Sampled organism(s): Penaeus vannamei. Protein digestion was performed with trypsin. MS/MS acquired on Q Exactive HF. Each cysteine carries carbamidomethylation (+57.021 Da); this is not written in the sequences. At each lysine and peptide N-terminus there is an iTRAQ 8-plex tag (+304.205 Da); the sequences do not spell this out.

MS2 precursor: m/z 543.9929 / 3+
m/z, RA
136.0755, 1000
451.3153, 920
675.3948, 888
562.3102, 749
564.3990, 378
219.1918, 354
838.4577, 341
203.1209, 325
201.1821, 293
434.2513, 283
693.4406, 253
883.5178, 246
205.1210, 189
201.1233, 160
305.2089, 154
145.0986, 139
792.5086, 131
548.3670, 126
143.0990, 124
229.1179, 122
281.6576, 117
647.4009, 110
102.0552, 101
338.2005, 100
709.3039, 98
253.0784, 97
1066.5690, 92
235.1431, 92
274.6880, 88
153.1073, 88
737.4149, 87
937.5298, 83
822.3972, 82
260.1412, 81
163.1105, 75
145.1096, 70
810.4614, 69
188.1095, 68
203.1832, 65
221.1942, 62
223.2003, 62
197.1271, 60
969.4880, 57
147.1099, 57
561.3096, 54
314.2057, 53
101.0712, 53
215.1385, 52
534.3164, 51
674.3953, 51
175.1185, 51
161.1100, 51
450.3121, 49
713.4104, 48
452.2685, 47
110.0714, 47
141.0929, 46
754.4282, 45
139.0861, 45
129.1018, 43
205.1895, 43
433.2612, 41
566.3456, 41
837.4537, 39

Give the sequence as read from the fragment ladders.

The uncharged mass of the precursor at m/z 543.9929 (3+) is 1628.957 Da.

y series read C-terminus first; origin at water plus a proton (19.018):
y1 451.3153: +432.2975 = K(+304.21)
y2 564.3990: +113.0837 = L/I
y3 693.4406: +129.0416 = E
y4 792.5086: +99.0680 = V
What is left from the last y ion to MH+: 837.46 = an unresolved gap

Take a proton (1.007) as the start and read the b series from the N-terminus:
b1 434.2513: +433.2440 = E with the terminal +304.21
b2 562.3102: +128.0589 = Q
b3 675.3948: +113.0846 = L/I
b4 838.4577: +163.0629 = Y
b5 937.5298: +99.0721 = V
b6 1066.5690: +129.0392 = E
Step from the last b ion to MH+ less water: 545.38 = a gap (could be K(+304.21) + L/I, in either order)

We match the spectrum to EQLYVELK, calculated mass 1628.960 Da. The ladders do not distinguish L from I.

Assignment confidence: 99%
Ions assigned: 101.0712 immonium Q | 102.0552 immonium E | 136.0755 immonium Y | 201.1233 VE-28 internal | 229.1179 VE internal | 305.2089 intact tag | 434.2513 b1 | 451.3153 y1 | 534.3164 a2 | 562.3102 b2 | 564.3990 y2 | 647.4009 a3 | 675.3948 b3 | 693.4406 y3 | 792.5086 y4 | 810.4614 a4 | 838.4577 b4 | 937.5298 b5 | 1066.5690 b6